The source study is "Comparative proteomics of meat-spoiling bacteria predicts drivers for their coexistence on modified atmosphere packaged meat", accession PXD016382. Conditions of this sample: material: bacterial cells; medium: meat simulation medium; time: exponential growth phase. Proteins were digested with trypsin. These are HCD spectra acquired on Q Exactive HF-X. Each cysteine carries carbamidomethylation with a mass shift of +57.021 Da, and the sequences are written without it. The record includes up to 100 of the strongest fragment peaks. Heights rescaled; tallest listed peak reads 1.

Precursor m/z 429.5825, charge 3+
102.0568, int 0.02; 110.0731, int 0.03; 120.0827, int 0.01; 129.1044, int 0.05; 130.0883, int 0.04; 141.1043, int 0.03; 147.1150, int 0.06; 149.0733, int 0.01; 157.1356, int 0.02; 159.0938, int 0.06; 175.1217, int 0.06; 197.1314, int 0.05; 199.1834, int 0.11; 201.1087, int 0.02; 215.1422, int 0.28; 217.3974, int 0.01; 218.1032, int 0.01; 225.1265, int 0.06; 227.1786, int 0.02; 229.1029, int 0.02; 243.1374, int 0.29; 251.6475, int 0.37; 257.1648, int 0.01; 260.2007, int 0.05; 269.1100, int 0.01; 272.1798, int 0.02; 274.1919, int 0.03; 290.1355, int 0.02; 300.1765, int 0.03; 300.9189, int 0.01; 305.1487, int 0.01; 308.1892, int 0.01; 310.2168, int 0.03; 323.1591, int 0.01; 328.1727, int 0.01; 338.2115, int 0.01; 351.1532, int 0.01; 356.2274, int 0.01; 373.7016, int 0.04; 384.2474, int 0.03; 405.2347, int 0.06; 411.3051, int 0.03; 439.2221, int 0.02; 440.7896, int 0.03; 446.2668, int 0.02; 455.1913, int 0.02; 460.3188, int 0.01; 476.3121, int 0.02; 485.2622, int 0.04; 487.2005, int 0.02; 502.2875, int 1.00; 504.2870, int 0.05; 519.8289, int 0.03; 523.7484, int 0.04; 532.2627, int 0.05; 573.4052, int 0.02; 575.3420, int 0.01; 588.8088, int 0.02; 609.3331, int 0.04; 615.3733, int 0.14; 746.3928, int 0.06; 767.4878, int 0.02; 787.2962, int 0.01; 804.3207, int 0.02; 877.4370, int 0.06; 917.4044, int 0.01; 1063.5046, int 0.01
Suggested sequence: M[+15.9949]TSAIGHLLSIK - 90%
Chemical formula: C56H99N15O17S | Theoretical neutral mass: 1285.7064 Da | Error: +14.9 ppm | Intensity explained: 10% | Backbone bonds with an ion: 8 of 11 | Observed mass: 1285.726 Da | Residues whose order the peaks leave open: M1-T2, G6-H7, L9-S10
Annotated peaks: 147.1150: y1; 260.2007: y2; 460.3188: y4; 573.4052: y5; 767.4878: y7; 384.2474: y7²⁺; 440.7896: y8²⁺; 476.3121: y9²⁺; 519.8289: y10²⁺; 129.1044: y1-H2O; 130.0883: y1-NH3; 110.0731: immonium H